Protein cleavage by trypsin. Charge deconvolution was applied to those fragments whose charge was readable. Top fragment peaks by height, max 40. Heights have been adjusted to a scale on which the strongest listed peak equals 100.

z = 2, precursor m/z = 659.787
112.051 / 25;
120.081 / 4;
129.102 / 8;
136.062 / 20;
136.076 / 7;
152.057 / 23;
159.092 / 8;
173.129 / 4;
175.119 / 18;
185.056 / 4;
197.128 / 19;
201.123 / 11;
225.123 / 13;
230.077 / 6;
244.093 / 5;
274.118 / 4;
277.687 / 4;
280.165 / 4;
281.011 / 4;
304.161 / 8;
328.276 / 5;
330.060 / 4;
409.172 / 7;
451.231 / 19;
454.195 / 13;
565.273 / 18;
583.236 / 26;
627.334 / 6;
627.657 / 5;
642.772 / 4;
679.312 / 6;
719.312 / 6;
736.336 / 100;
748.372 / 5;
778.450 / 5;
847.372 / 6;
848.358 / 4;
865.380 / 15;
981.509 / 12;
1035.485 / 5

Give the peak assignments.
175.119 is y1 +R, 304.161 is y2 +E, 451.231 is y3 +F, 565.273 is y4 +N, 679.312 is y5 +N, 736.336 is y6 +G, 865.380 is y7 +E, 225.123 is b2 +[Gln->pyro-Glu]-QL, 454.195 is b4 +DN, 583.236 is b5 +E, 719.312 is y6-NH3, 847.372 is y7-H2O, 848.358 is y7-NH3, 197.128 is a2, 230.077 is DN internal, 244.093 is NE internal, 120.081 is imm(F)

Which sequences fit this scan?
[Gln->pyro-Glu]-QLDNEGNNFER (prob. 99%)

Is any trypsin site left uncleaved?
No.

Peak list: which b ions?
b2, b4 and b5.